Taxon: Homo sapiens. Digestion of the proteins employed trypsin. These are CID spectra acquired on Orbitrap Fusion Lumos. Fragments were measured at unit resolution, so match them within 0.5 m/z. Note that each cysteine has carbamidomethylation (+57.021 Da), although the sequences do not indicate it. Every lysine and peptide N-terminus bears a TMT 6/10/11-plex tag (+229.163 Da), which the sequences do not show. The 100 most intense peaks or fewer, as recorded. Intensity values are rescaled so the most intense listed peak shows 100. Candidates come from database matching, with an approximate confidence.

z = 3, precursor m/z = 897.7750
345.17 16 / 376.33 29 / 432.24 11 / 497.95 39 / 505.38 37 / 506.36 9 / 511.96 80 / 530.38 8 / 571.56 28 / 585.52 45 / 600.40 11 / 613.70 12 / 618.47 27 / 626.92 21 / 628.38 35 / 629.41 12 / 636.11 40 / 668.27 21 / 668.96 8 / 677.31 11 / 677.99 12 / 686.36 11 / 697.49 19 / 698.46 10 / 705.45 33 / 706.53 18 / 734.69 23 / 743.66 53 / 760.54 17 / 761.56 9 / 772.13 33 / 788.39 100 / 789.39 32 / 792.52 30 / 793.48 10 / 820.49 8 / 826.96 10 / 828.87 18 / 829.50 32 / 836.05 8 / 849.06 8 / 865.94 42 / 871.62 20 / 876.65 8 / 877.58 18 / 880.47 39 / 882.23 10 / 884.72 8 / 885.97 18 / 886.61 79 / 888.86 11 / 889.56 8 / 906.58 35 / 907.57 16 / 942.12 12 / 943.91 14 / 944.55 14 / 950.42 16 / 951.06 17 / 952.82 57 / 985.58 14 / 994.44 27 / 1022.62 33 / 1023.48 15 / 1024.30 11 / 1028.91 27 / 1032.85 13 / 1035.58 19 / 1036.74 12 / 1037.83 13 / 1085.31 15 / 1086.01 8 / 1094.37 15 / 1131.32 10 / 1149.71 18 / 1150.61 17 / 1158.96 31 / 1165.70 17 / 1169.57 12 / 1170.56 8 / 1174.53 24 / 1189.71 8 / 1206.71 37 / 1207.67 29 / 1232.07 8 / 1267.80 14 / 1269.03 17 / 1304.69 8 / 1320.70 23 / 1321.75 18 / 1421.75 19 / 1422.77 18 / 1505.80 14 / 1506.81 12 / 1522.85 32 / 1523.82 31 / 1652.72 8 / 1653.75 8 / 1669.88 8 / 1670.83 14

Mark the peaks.
345.17: b1
376.33: y1
432.24: b2
505.38: y2
506.36: y2 M+1
511.96: b7^2
585.52: b8^2
600.40: y3-18 or a4
618.47: y3
628.38: b4
629.41: b4 M+1
636.11: b9^2
686.36: b10^2
705.45: y4
706.53: y4 M+1
743.66: b11^2
772.13: b12^2
788.39: b5
789.39: b5 M+1
792.52: y5
793.48: y5 M+1
828.87: b13^2
889.56: y6-17
906.58: y6
907.57: y6 M+1
950.42: b15^2
952.82: y15^2
1022.62: b7
1023.48: b7 M+1
1032.85: y16^2
1035.58: y7
1036.74: y7 M+1
1037.83: b17^2
1094.37: b18^2
1149.71: y8 or b19-18^2
1158.96: b19^2
1169.57: b8
1170.56: b8 M+1
1189.71: y9-17
1206.71: y9
1207.67: y9 M+1
1320.70: y10
1321.75: y10 M+1
1421.75: y11
1422.77: y11 M+1
1505.80: y12-17
1506.81: y12-17 M+1
1522.85: y12
1523.82: y12 M+1
1652.72: y13-17
1653.75: y13-17 M+1
1669.88: y13

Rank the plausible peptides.
DSPVCPHFTTNGNENSSIEK 99%

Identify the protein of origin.
Lipopolysaccharide-responsive and beige-like anchor protein (LRBA, P50851), residues 978 to 997.

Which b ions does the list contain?
b1, b2, b4, b5, b7, b8, b9, b10, b11, b12, b13, b15, b17, b18 and b19.